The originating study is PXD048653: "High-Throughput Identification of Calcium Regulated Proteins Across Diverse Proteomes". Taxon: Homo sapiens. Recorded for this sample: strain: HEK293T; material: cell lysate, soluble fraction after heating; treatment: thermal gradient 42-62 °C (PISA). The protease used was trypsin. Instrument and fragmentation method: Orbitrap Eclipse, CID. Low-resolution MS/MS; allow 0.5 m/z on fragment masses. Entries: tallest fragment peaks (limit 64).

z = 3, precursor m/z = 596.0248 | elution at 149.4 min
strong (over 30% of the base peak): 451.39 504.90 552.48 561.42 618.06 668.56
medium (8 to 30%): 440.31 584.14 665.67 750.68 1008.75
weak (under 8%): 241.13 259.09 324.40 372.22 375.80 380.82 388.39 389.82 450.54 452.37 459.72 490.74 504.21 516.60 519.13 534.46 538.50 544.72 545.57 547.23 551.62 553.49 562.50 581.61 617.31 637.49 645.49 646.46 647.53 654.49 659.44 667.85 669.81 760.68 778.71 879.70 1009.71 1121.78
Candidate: [+304.2071]-GQFIEELITK[+304.2071] - high
Modified residues: a TMTpro tag on the N-terminus and a TMTpro tag on K10; Theoretical neutral mass: 1785.0533 Da; Mass error: -0.4 ppm; Matched intensity: 85%; Source protein: Activating signal cointegrator 1 (TRIP4, Q15650); Protein positions: 61-70; Species: Homo sapiens; Neutral mass: 1785.053 Da; Residues the ladder does not order: G1-F3
Ion assignments: 440.31 -> b5++, 451.39 -> y1+, 452.37 -> y1+ isotope, 504.90 -> b6++, 552.48 -> y2+, 553.49 -> y2+ isotope, 561.42 -> b7++, 618.06 -> b8++, 637.49 -> b3+, 647.53 -> y3-H2O+, 659.44 -> b9-H2O++, 665.67 -> y3+, 668.56 -> b9++, 750.68 -> b4+, 879.70 -> b5+, 1008.75 -> b6+, 1009.71 -> b6+ isotope, 1121.78 -> b7+